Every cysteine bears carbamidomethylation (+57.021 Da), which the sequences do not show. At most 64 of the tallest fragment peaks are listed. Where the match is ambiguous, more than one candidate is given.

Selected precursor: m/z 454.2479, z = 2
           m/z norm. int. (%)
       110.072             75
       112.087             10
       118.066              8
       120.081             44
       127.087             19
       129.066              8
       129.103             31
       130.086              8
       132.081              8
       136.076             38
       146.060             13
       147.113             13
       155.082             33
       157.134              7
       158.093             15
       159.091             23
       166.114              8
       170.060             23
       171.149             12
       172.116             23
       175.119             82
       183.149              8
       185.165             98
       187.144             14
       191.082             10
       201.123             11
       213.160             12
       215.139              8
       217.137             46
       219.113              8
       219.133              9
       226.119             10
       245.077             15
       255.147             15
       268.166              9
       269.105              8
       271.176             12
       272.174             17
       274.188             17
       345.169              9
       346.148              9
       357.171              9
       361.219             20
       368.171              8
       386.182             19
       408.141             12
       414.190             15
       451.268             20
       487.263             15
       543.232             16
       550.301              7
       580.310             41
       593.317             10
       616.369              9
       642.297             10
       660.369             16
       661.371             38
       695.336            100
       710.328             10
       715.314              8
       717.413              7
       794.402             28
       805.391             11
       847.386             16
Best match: LVDEYLR (confidence 95%)
Modifications: none
Molecular formula: C41H66N10O13
Error: +0.2 ppm
Cleavages seen: 5 of 6
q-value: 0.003
Residues whose order the peaks leave open: Y5-L6
Peak labels: R-NH3 immonium (112.087); Y immonium (136.076); y1-NH3 (158.093); y1 (175.119); a2 (185.165); b2 (213.160); y2-NH3 (271.176); internal DEY (408.141); y3 (451.268); y4 (580.310); y5 (695.336); y6 (794.402)

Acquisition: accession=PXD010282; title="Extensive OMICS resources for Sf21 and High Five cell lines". Species in the dataset: Spodoptera frugiperda and Trichoplusia ni. Sample details: strain: Sf21; material: cells; extract: tryptic peptides, high pH reversed-phase prefractionated; method: MaxQuant Andromeda peak list, HCD FTMS. Digest: trypsin. Peaks come from MaxQuant's processed lists, in which most multiply charged fragments are given as 1+.